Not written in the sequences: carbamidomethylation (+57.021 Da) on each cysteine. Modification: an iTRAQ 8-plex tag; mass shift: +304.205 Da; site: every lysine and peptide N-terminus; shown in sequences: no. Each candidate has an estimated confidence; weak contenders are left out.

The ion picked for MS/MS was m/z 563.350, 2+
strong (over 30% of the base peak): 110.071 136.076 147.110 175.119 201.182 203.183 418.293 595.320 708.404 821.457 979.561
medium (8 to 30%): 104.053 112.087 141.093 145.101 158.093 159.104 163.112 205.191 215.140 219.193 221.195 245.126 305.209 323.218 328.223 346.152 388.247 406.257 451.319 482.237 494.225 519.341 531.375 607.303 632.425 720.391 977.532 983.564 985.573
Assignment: ILIGYSR 95%
Molecular formula: C45[13C]7H88N13[15N]O13 | Matched intensity: 33% | Bond coverage: 4 of 6 | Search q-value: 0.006 | Precursor neutral mass: 1124.685 Da | Order not fixed by the main ion series: G4-S6
Fragment assignments: {"175.119": "y_1", "482.237": "y_4", "595.320": "y_5", "708.404": "y_6", "418.293": "b_1", "531.375": "b_2", "158.093": "y_1-NH3", "245.126": "y_2-NH3", "112.087": "immonium R-NH3", "136.076": "immonium Y"}
Probable co-eluting peptide: TILMMGR/2 at m/z 563.32, with y_4 494.225, b_2 519.341, y_5 607.303, b_3 632.425, y_6 720.391

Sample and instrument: This sample is of Capra hircus origin. Sample details: strain: Anhui white goat; material: ovary; itraq mix: prepubertal and pubertal ovaries. Proteins were subjected to digestion with trypsin. Which instrument? Q Exactive HF.